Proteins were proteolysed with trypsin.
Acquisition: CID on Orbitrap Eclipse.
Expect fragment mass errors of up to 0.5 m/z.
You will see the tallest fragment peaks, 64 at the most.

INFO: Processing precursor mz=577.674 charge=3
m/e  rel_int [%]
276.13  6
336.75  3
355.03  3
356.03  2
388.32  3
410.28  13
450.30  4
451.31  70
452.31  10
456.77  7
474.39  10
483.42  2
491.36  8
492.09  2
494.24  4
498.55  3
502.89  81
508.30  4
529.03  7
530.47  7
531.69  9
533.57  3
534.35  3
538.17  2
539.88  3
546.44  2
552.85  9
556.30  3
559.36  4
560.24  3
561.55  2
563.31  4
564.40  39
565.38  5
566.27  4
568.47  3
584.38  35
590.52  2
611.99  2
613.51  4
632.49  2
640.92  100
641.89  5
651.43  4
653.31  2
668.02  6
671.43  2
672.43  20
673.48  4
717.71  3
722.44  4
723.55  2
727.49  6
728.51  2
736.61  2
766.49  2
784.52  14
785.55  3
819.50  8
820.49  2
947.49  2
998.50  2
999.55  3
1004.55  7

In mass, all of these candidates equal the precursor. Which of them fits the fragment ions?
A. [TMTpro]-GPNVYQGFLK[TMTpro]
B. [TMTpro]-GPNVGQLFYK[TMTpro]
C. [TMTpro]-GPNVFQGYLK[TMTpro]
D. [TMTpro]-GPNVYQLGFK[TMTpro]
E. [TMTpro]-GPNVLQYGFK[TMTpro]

Best fit: C
For the b and y ions, the match counts are 5 for A, 3 for B, 10 for C, 3 for D and 4 for E.

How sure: confident, 99%
Peaks accounted for:
mz,ion
410.28,b5^2
451.31,y1
452.31,y1+i
456.77,y5^2
474.39,b6^2
502.89,b7^2
530.47,y6^2
546.44,y2-H2O
556.30,b3-NH3
564.40,y2
565.38,y2+i
584.38,b8^2
640.92,b9^2
672.43,b4
673.48,b4+i
727.49,y3
728.51,y3+i
766.49,y4-H2O
784.52,y4
785.55,y4+i
819.50,b5
820.49,b5+i
947.49,b6
1004.55,b7